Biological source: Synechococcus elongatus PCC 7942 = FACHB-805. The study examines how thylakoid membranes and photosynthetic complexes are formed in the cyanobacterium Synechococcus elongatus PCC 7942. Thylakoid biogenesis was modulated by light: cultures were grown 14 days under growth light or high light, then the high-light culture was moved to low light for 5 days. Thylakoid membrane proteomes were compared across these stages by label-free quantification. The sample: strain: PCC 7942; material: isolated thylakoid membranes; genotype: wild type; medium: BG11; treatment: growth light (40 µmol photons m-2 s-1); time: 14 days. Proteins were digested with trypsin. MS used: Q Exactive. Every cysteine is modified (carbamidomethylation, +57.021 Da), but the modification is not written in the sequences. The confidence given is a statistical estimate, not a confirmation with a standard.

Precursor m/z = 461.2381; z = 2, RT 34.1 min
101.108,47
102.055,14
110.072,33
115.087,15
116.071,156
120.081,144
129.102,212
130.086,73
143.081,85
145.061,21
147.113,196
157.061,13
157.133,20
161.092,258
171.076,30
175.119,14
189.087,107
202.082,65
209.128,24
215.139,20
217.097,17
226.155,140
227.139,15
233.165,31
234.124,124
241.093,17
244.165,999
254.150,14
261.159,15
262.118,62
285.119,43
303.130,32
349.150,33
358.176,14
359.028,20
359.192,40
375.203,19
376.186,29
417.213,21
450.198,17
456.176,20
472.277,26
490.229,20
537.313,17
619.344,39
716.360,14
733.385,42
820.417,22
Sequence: TSNFLDPK
How sure: 99%
Alternative assignments: none
Modifications: none; Formula: C41H64N10O14; Theoretical neutral mass: 920.4603 Da; Precursor error: +1.4 ppm; Intensity explained: 84%; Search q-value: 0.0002; Protein match: Photosystem II extrinsic protein O (psbO, P11472); Location: 181-188; Species: Synechococcus elongatus; Order taken from the database: none
Peaks accounted for:
101.11,imm. K
120.08,imm. F
129.10,y1-18
130.09,y1-17
147.11,y1
161.09,a2
171.08,b2-18
189.09,b2
202.08,internal SN
226.16,y2-18
227.14,y2-17
233.17,internal FL-28
234.12,internal NF-28
244.17,y2
261.16,internal FL
262.12,internal NF
285.12,b3-18
303.13,b3
349.15,internal SNF
359.19,y3
375.20,internal NFL
376.19,internal FLD
450.20,b4
472.28,y4
490.23,internal NFLD
619.34,y5
716.36,y6-17
733.39,y6
820.42,y7